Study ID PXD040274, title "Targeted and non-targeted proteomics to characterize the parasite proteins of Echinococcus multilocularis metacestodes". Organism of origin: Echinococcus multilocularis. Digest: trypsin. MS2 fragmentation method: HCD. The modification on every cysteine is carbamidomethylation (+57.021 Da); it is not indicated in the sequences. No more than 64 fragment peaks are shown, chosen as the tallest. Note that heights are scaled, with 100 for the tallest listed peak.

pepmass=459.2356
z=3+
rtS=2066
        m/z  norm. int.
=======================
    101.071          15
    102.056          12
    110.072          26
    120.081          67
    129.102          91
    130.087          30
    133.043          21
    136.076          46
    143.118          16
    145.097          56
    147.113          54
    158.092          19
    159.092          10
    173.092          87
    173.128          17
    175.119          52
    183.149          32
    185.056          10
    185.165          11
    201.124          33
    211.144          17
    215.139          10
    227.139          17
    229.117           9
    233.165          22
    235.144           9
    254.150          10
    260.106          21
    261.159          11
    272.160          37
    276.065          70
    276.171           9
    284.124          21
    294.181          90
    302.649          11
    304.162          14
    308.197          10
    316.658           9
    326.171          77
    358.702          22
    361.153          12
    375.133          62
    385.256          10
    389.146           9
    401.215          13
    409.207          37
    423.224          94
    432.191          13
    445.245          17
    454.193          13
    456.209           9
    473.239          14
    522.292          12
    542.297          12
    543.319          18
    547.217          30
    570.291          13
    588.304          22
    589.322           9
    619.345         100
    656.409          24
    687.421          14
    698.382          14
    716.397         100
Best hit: TAVCDIPPIDFK
Est. probability: 99%
Modified residues: only the fixed ones
Formula: C62H98N14O19S
Mass error: -0.3 ppm
Share of listed intensity explained: 72%
Backbone bonds with an ion: 10 of 11
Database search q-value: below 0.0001
From protein: Tubulin beta-3 chain (TUB-3, Q9NFZ5)
Location: 351-362
Organism: Echinococcus multilocularis
Residues the ladder does not order: T1-A2
Ions assigned: 147.11 = y_1; 294.18 = y_2; 409.21 = y_3; 522.29 = y_4; 619.35 = y_5; 716.40 = y_6; 358.70 = y_6^2; 173.09 = b_2; 272.16 = b_3; 432.19 = b_4; 547.22 = b_5; 129.10 = y_1-H2O; 130.09 = y_1-NH3; 276.17 = y_2-H2O; 698.38 = y_6-H2O; 254.15 = b_3-H2O; 145.10 = a_2; 183.15 = IP-CO internal; 201.12 = DI-CO internal; 211.14 = IP internal; 229.12 = DI internal; 260.11 = VC internal; 276.07 = CD internal; 308.20 = IPP internal; 326.17 = DIP internal; 375.13 = VCD internal; 389.15 = CDI internal; 423.22 = DIPP internal; 473.24 = PIDF internal; 570.29 = PPIDF internal; 120.08 = Imm-F; 133.04 = Imm-C(cam)